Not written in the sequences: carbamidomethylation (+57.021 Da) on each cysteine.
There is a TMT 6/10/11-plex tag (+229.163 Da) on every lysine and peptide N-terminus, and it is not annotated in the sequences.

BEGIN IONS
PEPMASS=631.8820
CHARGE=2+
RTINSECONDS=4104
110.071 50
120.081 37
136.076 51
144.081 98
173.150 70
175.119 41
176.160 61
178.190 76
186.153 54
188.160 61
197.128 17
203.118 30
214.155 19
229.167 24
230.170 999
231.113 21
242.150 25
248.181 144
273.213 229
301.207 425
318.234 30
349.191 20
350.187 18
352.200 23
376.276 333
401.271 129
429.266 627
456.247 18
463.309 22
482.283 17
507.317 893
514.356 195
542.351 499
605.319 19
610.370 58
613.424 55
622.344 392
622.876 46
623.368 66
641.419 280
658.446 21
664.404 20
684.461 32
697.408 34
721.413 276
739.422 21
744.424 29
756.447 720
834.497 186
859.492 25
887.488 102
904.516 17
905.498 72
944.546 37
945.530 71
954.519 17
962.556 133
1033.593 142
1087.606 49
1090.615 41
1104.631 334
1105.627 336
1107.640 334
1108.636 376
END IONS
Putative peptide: AQLVDMK, 0.99
Modified residues: only the fixed ones
Bonds covered: 6 of 6
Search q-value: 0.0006
Fragment assignments: 214.155 is QL-CO internal, 230.170 is intact tag, 242.150 is QL internal, 273.213 is a1, 301.207 is b1, 352.200 is y4-H2O 2+, 376.276 is y1, 401.271 is a2, 429.266 is b2, 456.247 is QLVD internal, 507.317 is y2, 514.356 is a3, 542.351 is b3, 605.319 is y3-NH3, 613.424 is a4, 622.344 is y3, 622.876 is parent-H2O 2+, 623.368 is parent-NH3 2+, 641.419 is b4, 721.413 is y4, 739.422 is b5-NH3, 756.447 is b5, 834.497 is y5, 859.492 is a6, 887.488 is b6, 944.546 is y6-H2O, 945.530 is y6-NH3, 962.556 is y6

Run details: The biological material was derived from Homo sapiens. Proteolysis was carried out with trypsin. Spectra from Q Exactive, fragmentation method HCD.